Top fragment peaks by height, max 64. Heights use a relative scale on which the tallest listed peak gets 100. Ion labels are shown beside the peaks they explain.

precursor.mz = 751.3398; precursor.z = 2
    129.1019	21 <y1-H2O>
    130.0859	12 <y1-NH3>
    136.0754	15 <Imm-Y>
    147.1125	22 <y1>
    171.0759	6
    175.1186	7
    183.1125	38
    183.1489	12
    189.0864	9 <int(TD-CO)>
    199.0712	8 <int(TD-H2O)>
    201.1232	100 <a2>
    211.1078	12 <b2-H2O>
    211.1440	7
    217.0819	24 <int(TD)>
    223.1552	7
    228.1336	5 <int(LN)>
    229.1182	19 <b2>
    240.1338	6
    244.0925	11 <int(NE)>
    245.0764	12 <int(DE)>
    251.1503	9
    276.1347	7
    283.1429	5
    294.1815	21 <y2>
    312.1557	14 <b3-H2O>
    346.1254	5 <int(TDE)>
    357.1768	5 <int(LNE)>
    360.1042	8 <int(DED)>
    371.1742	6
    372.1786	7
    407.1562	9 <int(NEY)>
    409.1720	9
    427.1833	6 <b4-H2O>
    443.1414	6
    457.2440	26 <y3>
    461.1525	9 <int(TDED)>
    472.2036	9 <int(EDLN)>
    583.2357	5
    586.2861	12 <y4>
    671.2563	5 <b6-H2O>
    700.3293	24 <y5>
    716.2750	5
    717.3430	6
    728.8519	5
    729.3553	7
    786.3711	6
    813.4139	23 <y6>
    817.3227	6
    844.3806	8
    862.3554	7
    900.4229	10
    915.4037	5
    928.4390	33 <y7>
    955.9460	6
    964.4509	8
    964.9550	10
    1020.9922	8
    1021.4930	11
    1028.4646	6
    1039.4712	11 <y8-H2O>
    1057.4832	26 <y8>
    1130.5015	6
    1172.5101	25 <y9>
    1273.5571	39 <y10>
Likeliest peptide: EVTDEDLNEYFK (0.99)
Elemental formula: C66H96N14O26
Matched intensity: 69%
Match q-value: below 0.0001
Measured neutral mass: 1500.665 Da

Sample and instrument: The sample was sourced from Zalophus californianus. Proteolysis was carried out with trypsin. The instrument was Orbitrap Fusion Lumos.